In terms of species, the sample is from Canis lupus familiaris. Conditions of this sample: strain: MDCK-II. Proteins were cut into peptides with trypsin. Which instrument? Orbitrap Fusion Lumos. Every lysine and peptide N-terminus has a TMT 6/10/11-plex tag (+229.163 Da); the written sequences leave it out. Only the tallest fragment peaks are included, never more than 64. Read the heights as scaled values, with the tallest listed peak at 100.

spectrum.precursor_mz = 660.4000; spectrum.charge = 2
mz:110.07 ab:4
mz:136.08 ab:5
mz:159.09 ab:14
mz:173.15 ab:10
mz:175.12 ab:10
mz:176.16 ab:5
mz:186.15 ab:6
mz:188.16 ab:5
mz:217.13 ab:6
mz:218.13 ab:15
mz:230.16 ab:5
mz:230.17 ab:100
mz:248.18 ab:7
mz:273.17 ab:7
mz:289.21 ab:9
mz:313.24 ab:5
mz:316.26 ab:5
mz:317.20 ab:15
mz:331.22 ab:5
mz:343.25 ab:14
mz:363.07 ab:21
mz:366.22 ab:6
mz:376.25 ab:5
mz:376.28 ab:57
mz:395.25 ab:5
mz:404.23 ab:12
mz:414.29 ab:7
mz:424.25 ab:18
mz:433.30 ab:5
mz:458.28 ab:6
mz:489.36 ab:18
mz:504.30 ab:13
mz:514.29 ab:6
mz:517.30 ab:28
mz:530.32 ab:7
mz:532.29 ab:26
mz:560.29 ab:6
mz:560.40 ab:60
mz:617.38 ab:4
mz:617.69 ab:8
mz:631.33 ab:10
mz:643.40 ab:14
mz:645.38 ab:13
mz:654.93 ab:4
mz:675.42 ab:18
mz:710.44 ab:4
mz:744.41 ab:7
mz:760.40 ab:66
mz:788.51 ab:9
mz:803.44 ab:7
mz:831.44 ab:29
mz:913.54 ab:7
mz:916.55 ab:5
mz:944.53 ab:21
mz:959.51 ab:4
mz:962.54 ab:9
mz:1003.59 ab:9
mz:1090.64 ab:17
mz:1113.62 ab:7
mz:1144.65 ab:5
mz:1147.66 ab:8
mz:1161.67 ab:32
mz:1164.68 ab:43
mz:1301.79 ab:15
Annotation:
| m/z | ion |
|---|---|
| 230.17 | cleaved tag |
| 760.40 | b5 |
| 560.40 | y3 |
| 376.28 | y1 |
| 831.44 | b6 |
| 532.29 | b3 |
| 944.53 | b7 |
| 489.36 | y2 |
| 675.42 | y4 |
| 317.20 | b1 |
| 645.38 | b4 |
| 504.30 | a3 |
| 404.23 | b2 |
| 788.51 | y5 |
| 289.21 | a1 |
| 1003.59 | y7 |
| 803.44 | a6 |
| 514.29 | b3-H2O |
Possible peptides:
#1 SSQLDALK	firm, 99%
Elemental formula: C52[13C]8H104N12[15N]2O18
Mass error: -0.6 ppm
Share of listed intensity explained: 52%
Bonds covered: 7 of 7
Order taken from the database: none